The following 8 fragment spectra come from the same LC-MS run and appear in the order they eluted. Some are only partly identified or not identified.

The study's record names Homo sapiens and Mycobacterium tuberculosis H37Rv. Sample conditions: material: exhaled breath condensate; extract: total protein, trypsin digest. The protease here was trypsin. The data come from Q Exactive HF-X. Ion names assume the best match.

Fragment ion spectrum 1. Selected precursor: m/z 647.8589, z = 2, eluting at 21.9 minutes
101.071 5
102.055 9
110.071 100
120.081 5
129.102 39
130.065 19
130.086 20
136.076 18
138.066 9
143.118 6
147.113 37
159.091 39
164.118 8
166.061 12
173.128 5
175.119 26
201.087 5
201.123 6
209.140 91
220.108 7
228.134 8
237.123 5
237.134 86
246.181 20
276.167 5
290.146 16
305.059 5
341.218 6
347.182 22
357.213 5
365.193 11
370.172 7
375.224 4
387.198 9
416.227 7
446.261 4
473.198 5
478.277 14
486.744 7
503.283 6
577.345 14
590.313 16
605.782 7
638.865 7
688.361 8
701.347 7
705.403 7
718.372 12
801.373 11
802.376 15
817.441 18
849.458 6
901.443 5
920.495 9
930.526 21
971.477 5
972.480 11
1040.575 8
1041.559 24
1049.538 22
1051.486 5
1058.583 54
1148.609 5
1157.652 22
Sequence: no peptide assigned

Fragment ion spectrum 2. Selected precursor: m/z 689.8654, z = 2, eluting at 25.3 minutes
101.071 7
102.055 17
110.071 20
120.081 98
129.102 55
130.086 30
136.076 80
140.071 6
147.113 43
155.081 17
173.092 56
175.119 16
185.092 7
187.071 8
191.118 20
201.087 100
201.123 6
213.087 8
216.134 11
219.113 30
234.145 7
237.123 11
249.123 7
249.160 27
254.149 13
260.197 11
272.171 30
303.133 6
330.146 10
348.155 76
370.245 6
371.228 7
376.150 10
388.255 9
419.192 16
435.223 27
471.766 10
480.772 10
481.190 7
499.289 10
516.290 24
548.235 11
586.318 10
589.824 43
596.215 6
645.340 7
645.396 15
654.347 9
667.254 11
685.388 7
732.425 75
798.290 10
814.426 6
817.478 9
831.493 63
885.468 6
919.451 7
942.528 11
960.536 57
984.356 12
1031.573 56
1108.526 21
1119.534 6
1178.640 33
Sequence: no confident match

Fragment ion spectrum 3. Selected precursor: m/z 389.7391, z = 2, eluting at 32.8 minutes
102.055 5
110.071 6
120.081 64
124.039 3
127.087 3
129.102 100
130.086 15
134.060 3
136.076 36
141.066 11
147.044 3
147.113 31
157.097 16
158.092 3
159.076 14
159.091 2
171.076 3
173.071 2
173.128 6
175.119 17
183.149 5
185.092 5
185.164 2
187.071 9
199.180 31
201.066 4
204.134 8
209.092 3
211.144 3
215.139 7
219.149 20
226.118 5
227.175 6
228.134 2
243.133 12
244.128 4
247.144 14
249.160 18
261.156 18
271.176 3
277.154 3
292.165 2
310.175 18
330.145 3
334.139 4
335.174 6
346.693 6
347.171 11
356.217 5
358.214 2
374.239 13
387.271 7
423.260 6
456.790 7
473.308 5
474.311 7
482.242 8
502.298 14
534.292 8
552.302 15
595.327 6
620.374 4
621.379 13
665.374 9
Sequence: unidentified

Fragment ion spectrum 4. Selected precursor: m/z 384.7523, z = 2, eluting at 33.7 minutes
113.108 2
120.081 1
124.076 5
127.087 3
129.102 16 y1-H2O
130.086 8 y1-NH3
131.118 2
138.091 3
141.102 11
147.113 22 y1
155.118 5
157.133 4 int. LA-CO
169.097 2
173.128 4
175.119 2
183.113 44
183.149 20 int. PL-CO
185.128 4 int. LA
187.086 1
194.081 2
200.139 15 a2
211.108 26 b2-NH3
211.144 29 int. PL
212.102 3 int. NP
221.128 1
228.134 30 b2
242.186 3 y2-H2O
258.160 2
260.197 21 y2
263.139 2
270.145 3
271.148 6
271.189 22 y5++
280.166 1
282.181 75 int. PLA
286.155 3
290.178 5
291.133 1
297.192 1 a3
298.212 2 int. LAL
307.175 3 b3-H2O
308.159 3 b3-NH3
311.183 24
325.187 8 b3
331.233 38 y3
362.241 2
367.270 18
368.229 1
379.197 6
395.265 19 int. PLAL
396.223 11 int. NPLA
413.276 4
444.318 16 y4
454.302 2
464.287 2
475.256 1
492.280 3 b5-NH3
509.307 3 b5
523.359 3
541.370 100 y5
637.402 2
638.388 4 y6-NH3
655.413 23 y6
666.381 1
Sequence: INPLALK - very likely
Modifications: none | Precursor error: -0.6 ppm | Matched intensity: 75% | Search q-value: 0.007 | Source protein: Apolipoprotein B-100 (APOB, P04114) | Order not fixed by the main ion series: none

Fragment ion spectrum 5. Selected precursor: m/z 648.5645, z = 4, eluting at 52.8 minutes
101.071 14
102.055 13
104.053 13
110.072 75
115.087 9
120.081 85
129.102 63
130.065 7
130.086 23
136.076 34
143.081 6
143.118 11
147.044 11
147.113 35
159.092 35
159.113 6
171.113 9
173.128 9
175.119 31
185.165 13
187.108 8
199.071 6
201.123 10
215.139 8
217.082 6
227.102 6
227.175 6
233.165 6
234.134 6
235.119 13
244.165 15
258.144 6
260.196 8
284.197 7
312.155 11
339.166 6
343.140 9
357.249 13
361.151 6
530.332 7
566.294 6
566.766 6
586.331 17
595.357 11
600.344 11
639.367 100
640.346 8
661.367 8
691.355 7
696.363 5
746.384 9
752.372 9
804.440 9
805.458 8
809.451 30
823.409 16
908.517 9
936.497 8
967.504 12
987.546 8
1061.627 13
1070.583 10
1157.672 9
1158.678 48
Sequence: no peptide assigned

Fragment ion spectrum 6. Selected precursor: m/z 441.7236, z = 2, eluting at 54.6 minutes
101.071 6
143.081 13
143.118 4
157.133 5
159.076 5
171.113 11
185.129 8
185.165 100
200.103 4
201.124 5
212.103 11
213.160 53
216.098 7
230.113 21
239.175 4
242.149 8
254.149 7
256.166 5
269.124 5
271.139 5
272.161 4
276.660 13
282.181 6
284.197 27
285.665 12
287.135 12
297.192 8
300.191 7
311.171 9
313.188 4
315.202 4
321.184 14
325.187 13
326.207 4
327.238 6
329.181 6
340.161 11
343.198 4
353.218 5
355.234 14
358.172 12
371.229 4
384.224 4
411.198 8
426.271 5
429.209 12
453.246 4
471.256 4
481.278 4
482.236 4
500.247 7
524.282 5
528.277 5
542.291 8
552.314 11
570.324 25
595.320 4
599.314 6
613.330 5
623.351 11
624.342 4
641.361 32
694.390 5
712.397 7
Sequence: unknown

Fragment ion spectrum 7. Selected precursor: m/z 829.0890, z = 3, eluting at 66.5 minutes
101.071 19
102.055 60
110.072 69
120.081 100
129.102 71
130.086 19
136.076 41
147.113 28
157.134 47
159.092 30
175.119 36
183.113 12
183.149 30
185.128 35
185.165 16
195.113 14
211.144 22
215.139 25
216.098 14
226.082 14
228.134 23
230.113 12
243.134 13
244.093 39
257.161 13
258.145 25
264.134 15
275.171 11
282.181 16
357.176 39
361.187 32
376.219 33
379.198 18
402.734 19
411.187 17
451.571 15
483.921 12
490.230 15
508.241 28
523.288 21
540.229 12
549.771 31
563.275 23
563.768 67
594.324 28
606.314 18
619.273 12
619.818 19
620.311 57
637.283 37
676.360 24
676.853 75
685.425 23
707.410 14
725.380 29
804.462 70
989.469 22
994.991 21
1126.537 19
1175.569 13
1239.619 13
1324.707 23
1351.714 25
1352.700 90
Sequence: not identified

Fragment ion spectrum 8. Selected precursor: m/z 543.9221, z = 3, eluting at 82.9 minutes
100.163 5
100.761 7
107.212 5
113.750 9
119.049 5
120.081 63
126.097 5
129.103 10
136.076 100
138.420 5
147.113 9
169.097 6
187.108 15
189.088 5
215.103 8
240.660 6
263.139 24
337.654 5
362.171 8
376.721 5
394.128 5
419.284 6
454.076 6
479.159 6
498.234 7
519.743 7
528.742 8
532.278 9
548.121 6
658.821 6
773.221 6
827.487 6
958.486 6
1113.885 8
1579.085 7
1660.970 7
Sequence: unidentified